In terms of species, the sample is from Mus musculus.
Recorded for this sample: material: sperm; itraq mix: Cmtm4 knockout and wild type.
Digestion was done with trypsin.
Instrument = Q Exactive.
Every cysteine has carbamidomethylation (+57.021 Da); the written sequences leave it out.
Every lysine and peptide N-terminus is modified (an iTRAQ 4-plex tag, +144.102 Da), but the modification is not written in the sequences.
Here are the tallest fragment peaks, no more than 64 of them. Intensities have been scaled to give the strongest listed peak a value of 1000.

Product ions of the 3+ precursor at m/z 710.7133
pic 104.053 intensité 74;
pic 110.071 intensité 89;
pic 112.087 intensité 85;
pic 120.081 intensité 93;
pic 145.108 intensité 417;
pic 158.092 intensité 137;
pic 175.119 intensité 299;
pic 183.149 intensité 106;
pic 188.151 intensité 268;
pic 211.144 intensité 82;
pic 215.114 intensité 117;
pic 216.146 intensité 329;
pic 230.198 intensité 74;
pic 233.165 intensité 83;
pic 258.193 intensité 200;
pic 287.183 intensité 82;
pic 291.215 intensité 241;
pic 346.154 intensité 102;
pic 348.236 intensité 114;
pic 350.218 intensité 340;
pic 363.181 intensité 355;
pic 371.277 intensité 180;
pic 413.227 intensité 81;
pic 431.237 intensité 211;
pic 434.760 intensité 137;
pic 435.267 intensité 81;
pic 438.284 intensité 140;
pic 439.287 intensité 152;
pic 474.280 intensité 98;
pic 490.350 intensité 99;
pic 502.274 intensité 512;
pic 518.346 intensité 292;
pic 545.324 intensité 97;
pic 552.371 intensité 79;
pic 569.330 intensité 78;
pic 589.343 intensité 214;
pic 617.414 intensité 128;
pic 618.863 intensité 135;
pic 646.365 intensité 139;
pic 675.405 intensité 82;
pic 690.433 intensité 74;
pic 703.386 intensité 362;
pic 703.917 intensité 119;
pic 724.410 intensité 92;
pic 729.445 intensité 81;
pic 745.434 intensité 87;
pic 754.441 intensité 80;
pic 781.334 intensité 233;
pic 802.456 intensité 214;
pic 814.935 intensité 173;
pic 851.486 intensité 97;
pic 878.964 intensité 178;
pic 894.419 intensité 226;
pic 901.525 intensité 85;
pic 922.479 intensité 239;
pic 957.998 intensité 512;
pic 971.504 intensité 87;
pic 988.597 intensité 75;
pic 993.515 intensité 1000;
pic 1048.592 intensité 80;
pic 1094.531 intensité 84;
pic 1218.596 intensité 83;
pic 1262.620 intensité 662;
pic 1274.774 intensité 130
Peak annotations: y1 175.119 | y3 363.181 | y7 781.334 | y8 894.419 | y10 1094.531 | y12 1262.620 | y15^2 814.935 | y17^2 878.964 | y18^2 922.479 | y19^2 957.998 | b1 216.146 | b2 287.183 | b4 431.237 | b5 502.274 | b8^2 434.760 | b11^2 569.330 | b12^2 618.863 | b13^2 675.405 | b14^2 703.917 | b15^2 754.441 | y1-NH3 158.092 | y2-NH3 215.114 | y3-NH3 346.154 | b4-H2O 413.227 | b8-NH3 851.486 | b9-H2O^2 474.280 | b15-H2O^2 745.434 | a1 188.151 | int. PL-CO 183.149 | int. PL 211.144 | int. APLR 438.284 | imm M 104.053 | imm R-NH3 112.087 | tag ion 145.108
Peptide: AASGAPLRPATVLGTMEMGR
Estimated probability: 0.99
Mods: only the fixed ones
Chemical formula: C87[13C]3H156N27[15N]O27S2
Matched intensity: 57%
Cleavages seen: 14 of 19
From protein: Aflatoxin B1 aldehyde reductase member 2 (Akr7a2, Q8CG76)
Species: Mus musculus
Order not fixed by the main ion series: P6-R8, P9-A10, M16-E17, M18-G19